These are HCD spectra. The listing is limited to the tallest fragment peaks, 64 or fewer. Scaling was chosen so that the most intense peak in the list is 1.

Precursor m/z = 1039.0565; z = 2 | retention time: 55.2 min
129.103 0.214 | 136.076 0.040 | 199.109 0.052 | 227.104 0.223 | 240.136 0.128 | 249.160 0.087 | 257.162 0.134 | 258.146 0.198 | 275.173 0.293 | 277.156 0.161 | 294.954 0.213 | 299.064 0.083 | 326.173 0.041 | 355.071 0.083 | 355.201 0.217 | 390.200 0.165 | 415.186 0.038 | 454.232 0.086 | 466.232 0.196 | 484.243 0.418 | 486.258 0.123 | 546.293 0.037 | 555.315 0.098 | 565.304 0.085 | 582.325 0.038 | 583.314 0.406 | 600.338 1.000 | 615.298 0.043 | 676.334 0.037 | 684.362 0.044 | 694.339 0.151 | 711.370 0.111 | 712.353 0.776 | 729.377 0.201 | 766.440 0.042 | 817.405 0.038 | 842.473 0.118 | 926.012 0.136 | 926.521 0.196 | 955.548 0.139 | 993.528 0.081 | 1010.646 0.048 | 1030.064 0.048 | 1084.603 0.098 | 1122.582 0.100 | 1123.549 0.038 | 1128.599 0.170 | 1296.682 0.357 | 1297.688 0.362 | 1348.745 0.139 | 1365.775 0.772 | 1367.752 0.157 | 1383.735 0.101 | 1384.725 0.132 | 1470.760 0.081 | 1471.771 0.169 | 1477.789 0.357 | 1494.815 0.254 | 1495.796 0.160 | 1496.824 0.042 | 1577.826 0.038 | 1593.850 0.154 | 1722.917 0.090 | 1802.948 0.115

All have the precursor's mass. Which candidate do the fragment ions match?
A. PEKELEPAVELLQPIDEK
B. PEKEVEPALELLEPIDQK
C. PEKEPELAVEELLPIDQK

Candidate B: PEKEVEPALELLEPIDQK. The b and y ions that match come to 13 for A, 21 for B and 17 for C.

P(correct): 0.99
Peak identities:
y1-H2O 129.103
a2 199.109
b2 227.104
y2-H2O 257.162
y2-NH3 258.146
y2 275.173
VEP internal 326.173
b3 355.201
y3 390.200
PIDQ internal 454.232
b4-H2O 466.232
b4 484.243
y4-NH3 486.258
a5 555.315
b5-H2O 565.304
y5-H2O 582.325
b5 583.314
y5 600.338
a6 684.362
b6-H2O 694.339
y6-H2O 711.370
b6 712.353
y6 729.377
y7 842.473
y16^2 926.012
y16^2 iso1 926.521
y8 955.548
b9 993.528
prec-H2O^2 1030.064
y9 1084.603
b10 1122.582
b12 1348.745
y12 1365.775
b13 1477.789
y13 1494.815
y15 1722.917
b16 1802.948